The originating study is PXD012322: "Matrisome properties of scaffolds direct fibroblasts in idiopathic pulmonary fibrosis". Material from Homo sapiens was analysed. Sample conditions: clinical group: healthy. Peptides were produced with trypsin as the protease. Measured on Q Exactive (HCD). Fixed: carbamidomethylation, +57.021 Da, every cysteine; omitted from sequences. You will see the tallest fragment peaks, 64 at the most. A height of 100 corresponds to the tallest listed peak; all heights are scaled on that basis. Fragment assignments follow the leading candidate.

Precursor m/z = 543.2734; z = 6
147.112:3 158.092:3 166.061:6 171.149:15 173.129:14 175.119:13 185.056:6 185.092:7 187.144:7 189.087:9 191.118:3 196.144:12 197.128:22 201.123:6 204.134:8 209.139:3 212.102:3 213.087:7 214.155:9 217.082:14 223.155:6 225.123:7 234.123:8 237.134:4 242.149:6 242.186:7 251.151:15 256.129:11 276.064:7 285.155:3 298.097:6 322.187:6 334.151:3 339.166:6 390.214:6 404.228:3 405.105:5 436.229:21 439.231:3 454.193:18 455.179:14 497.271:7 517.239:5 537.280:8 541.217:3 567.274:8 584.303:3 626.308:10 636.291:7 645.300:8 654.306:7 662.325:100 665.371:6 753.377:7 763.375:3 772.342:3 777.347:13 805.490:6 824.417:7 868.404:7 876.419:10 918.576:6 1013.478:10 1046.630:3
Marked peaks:
y1 +R	175.12
y2 +F	322.19
y3 +N	436.23
y5 +PE	662.33
y6 +D	777.35
y7 +V	876.42
y8 +H	1013.48
b2 +QL	242.15
y1-NH3	158.09
y5-NH3	645.30
b2-NH3	225.12
b3-H2O	339.17
b4-H2O	454.19
b4-NH3	455.18
b5-H2O	567.27
b7-NH3	753.38
b8-NH3	824.42
a2	214.16
internal SL-CO	173.13
internal DP-CO	185.09
internal SE-CO	189.09
internal SL	201.12
internal HV-CO	209.14
internal DP	213.09
internal SE	217.08
internal LH-CO	223.16
internal HV	237.13
internal LK	242.19
internal LH	251.15
internal CD	276.06
internal HC	298.10
internal KGAF	404.23
internal CDKL	517.24
internal HCDK	541.22
Top hit: QLDDLKGAFASLSELHCDKLHVDPENFR 90%
Elemental formula: C142H220N40O46S | Mass error: +4.3 ppm | Bonds covered: 8 of 27 | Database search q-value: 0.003 | Neutral mass: 3253.597 Da | Stretches of unproven order: Q1-L2, D3-L20, P24-E25